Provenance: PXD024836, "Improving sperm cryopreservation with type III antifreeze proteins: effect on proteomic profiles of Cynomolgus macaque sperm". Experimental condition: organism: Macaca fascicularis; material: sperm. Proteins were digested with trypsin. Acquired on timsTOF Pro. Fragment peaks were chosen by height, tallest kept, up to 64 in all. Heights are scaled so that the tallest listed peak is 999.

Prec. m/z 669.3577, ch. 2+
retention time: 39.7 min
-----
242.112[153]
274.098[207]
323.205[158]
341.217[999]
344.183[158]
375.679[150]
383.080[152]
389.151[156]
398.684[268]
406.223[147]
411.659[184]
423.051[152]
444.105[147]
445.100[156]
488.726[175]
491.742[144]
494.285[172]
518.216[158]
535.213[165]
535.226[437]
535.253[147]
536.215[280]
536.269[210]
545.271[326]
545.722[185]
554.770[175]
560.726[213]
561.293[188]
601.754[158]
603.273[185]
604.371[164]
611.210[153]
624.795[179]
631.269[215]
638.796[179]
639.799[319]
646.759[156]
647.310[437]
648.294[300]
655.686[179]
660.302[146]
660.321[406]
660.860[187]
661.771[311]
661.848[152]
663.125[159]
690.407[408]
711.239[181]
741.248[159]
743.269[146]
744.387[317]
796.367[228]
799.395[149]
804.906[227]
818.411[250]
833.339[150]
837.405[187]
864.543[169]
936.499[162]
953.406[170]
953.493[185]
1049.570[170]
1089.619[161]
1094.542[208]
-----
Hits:
- (-18.01)-EHATNLLGYLPK 30%
Measured neutral mass: 1336.701 Da
Labelled peaks: 535.226: b5, 631.269: b6-17, 648.294: b6, 660.860: precursor-17(2+), 690.407: y6, 818.411: b8, 1089.619: y10, 1094.542: b10